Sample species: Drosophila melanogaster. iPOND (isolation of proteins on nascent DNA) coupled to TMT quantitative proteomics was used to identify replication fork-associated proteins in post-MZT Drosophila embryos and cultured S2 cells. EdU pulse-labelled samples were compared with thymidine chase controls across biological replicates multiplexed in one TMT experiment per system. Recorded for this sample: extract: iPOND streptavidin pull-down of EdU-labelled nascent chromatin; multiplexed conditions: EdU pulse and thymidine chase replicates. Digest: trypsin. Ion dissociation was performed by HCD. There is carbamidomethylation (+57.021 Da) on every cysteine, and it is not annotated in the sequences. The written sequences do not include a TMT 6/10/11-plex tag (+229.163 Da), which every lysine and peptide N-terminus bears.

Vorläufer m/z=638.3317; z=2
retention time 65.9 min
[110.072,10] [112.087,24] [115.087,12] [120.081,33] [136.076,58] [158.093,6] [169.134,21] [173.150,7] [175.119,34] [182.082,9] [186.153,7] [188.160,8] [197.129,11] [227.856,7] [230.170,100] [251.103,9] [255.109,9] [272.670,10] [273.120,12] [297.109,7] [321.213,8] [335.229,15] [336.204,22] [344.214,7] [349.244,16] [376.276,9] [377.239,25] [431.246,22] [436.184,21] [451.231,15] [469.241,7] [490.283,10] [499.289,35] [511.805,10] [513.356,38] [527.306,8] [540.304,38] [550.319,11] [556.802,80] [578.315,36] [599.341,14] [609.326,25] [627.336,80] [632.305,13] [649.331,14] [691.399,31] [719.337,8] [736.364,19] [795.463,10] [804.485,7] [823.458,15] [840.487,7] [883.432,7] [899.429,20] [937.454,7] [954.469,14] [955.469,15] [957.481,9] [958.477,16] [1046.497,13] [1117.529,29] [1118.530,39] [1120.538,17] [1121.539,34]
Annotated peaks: R-NH3 immonium = 112.087; F immonium = 120.081; Y immonium = 136.076; y(1)+ = 182.082; cleaved tag = 230.170; y(2)+ = 297.109; a(1)+ = 349.244; b(1)+ = 377.239; y(3)-NH3+ = 436.184; b(6)++ = 490.283; b(2)+ = 540.304; a(3)+ = 599.341; b(3)-H2O+ = 609.326; b(3)+ = 627.336; y(5)-NH3+ = 632.305; y(5)+ = 649.331; y(6)-NH3+ = 719.337; y(6)+ = 736.364; a(5)+ = 795.463; b(5)+ = 823.458; y(7)+ = 899.429
Suggested sequence: FYSPVRDY
ID confidence: 99%
Modifications: only the fixed ones | Calculated mass: 1274.6498 Da | Error: -0.8 ppm | Explained intensity: 43% | Cleavages seen: 6 of 7 | Taxon: Drosophila melanogaster | Neutral mass: 1274.649 Da